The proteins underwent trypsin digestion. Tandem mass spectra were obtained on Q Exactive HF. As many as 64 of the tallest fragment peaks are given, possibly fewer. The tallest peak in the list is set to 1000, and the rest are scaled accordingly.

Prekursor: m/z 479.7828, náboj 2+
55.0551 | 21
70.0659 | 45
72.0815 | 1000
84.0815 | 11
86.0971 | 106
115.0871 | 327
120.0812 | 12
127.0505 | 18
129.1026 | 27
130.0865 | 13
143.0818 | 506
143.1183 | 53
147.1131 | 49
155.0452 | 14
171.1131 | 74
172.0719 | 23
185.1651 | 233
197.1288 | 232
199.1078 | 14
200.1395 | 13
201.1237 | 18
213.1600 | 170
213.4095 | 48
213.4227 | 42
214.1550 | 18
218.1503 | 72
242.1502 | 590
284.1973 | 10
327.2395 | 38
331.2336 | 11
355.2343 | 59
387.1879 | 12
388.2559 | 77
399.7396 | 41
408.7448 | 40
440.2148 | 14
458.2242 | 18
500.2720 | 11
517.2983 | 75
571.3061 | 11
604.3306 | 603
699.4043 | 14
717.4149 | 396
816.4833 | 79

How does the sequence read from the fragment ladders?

Precursor record: m/z 479.7828 | charge 2+ | neutral mass 957.551 Da.

y series, C-terminal end first, starting from the mass of water plus a proton (19.018):
y1 147.1131: +128.0953 = K
y2 218.1503: +71.0372 = A
y3 331.2336: +113.0833 = L/I
y4 388.2559: +57.0223 = G
y5 517.2983: +129.0424 = E
y6 604.3306: +87.0323 = S
y7 717.4149: +113.0843 = L/I
y8 816.4833: +99.0684 = V
MH+ minus the last y ion: 142.08 = possibly A + A

b series, read from the N-terminus, starting from a proton (1.007):
b2 143.0818: +142.0745 = possibly A + A
b3 242.1502: +99.0684 = V
b4 355.2343: +113.0841 = L/I
b6 571.3061: +216.0718 = tentatively D + T, or E + S, order unknown

Reading, N- to C-terminus: [gap 142.0745]VLSEGLAK (unresolved stretches are given as masses). Each L may be isoleucine.

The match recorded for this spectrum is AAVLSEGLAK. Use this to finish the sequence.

AA weighs 142.074, for the gap of 142.0745.
Its calculated mass is 957.549 Da, and the precursor gives 957.551.

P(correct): 99%
Assignments: 72.08 (Imm-V), 604.33 (y6), 242.15 (b3), 143.08 (b2), 717.41 (y7), 115.09 (a2), 185.17 (int VL-CO), 213.16 (int VL), 86.10 (Imm-L/I), 816.48 (y8), 388.26 (y4), 517.30 (y5), 171.11 (int AV), 218.15 (y2), 355.23 (b4), 143.12 (int AV-CO), 147.11 (y1), 399.74 (y8-H2O^2+), 408.74 (y8^2+), 327.24 (a4), 129.10 (y1-H2O), 214.16 (a3), 201.12 (y2-NH3), 699.40 (y7-H2O), 130.09 (y1-NH3), 200.14 (y2-H2O), 387.19 (int LSEG), 331.23 (y3), 571.31 (b6), 500.27 (y5-NH3), 84.08 (Imm-K-NH3), 284.20 (int AVL)